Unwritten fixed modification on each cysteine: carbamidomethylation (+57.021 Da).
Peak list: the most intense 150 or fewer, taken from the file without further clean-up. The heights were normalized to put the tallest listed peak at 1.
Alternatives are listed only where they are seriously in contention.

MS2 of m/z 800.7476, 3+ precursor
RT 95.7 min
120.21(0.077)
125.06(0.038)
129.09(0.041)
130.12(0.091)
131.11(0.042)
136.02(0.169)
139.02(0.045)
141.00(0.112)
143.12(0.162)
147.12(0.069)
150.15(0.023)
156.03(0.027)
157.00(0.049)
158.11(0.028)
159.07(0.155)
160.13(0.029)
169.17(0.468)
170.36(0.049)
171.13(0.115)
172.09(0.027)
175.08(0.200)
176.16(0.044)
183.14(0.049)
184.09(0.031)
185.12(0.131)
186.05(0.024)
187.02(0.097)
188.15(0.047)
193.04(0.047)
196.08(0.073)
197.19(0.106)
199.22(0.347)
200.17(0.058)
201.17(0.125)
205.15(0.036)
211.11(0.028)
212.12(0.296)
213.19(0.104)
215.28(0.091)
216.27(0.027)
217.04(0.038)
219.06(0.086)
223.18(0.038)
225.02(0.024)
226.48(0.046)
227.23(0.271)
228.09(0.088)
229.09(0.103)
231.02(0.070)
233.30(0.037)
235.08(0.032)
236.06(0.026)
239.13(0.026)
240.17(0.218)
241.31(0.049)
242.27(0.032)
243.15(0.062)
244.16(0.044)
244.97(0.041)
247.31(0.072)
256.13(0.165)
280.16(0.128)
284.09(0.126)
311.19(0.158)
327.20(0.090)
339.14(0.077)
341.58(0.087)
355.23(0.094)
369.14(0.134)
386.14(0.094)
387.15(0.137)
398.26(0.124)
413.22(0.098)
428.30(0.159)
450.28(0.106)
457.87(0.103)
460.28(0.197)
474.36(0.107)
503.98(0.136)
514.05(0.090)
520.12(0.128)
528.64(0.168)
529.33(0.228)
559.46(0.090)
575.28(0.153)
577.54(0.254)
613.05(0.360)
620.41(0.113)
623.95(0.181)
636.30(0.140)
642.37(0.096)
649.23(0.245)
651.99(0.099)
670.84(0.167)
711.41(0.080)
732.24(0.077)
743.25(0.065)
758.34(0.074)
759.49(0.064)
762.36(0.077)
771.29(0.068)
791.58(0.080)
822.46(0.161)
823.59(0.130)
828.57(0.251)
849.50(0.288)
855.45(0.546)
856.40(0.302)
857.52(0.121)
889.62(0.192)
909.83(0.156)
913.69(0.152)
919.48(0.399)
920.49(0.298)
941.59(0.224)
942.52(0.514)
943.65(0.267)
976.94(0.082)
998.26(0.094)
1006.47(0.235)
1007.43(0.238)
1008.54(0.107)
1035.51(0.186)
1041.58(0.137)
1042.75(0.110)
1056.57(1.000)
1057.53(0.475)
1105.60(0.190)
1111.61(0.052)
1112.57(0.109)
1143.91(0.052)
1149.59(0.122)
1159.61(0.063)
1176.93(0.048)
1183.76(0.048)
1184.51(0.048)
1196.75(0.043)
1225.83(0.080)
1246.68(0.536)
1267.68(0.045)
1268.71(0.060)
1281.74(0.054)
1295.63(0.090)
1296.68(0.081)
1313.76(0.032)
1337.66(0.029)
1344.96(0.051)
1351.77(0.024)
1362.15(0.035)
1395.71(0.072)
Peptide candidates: {"FGLRPVTGIDPAAVSPWWM(+15.99)QR": 0.99}
Mods: oxidation on M19 | Monoisotopic mass: 2399.2209 Da | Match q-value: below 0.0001 | Protein: Phenylalanine--tRNA ligase beta subunit (pheT, I7G3K9) | Protein positions: 227-247 | Taxon: Mycolicibacterium smegmatis | Observed mass: 2399.221 Da | Residues whose order the peaks leave open: F1-G2, L3-R4, P5-G8, M19-Q20
Identified fragments: [(1056.57, "b(10)"), (1057.53, "b(10) isotope"), (919.48, "y(6)"), (613.05, "b(12)^2"), (920.49, "y(6) isotope"), (577.54, "b(11)^2"), (828.57, "b(8)"), (1006.47, "y(7)"), (941.59, "b(9)"), (175.08, "y(1)"), (460.28, "y(6)^2"), (1105.60, "y(8)"), (822.46, "y(5)"), (159.07, "imm W"), (636.30, "y(4)"), (503.98, "y(7)^2"), (474.36, "b(4)"), (450.28, "y(3)"), (1295.63, "b(13)"), (1296.68, "b(13) isotope"), (205.15, "b(2)")]

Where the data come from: Species of origin: Mycolicibacterium smegmatis. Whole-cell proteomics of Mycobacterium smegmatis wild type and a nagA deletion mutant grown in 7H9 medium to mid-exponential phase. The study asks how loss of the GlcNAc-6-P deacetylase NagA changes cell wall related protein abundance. Sample details: material: whole cells; medium: Middlebrook 7H9; time: mid-exponential phase (OD600 0.8); genotype: wild type. Protein cleavage by trypsin. Spectrometer: Orbitrap Fusion. MS2 resolution: low (0.5 m/z tolerance).